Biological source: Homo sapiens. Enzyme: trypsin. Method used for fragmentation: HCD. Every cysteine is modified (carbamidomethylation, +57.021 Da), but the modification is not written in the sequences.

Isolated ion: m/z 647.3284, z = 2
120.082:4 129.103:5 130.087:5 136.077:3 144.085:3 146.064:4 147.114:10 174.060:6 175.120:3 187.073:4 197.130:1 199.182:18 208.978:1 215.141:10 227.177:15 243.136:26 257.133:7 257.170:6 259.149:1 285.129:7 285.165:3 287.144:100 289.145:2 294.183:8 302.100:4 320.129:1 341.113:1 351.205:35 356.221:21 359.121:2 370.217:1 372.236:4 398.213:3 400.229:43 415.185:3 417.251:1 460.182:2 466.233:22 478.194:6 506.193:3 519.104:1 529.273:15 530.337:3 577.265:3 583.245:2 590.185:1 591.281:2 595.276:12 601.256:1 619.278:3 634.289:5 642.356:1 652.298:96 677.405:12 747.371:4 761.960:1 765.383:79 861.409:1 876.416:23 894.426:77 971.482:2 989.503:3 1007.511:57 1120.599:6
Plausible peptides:
1. [+42.0106]-MILELGEDGFK	99%
Modifications: acetylation on the N-terminus
Elemental formula: C58H92N12O19S
Calculated monoisotopic mass: 1292.6322 Da
Species: Homo sapiens
Measured neutral mass: 1292.642 Da
Explained peaks: 147.114 y(1) | 294.183 y(2) | 351.205 y(3) | 466.233 y(4) | 595.276 y(5) | 652.298 y(6) | 765.383 y(7) | 894.426 y(8) | 1007.511 y(9) | 1120.599 y(10) | 174.060 b(1) | 287.144 b(2) | 400.229 b(3) | 529.273 b(4) | 642.356 b(5) | 129.103 y(1)-H2O | 130.087 y(1)-NH3 | 577.265 y(5)-H2O | 634.289 y(6)-H2O | 747.371 y(7)-H2O | 876.416 y(8)-H2O | 989.503 y(9)-H2O | 146.064 a(1) | 259.149 a(2) | 372.236 a(3) | 187.073 internal GE | 199.182 internal IL-CO | 215.141 internal LE-CO | 227.177 internal IL | 243.136 internal LE | 302.100 internal GED | 356.221 internal ILE | 359.121 internal GEDG | 415.185 internal LGED | 120.082 F immonium